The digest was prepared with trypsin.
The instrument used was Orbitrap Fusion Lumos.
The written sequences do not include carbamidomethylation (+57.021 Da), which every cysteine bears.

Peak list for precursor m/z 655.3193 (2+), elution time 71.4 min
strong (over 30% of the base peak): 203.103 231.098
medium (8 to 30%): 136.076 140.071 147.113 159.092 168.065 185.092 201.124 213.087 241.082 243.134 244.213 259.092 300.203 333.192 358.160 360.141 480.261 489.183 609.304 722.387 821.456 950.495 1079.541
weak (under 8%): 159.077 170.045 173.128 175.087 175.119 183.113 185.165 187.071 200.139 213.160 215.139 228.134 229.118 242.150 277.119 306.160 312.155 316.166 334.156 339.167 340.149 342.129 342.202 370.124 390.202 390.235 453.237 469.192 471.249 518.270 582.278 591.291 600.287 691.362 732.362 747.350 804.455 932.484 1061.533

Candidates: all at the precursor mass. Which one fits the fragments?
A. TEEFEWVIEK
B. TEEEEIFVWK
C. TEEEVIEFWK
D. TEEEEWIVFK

TEEEVIEFWK, choice C.

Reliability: 99%
Ion assignments: y1 (147.113); imm. W (159.092); VI-CO internal (185.165); EV-CO internal (201.124); a2 (203.103); b2-H2O (213.087); VI internal (213.160); IE-CO internal (215.139); EV internal (229.118); b2 (231.098); EE-H2O internal (241.082); IE internal (243.134); EE internal (259.092); EF internal (277.119); FW-CO internal (306.160); y2-NH3 (316.166); y2 (333.192); FW internal (334.156); EEV-H2O internal (340.149); b3-H2O (342.129); EVI internal (342.202); EEV internal (358.160); b3 (360.141); IEF internal (390.202); EEVI internal (471.249); y3 (480.261); b4 (489.183); y4-H2O (591.291); y4 (609.304); y5 (722.387); y6 (821.456); y7-H2O (932.484); y7 (950.495); y8-H2O (1061.533); y8 (1079.541)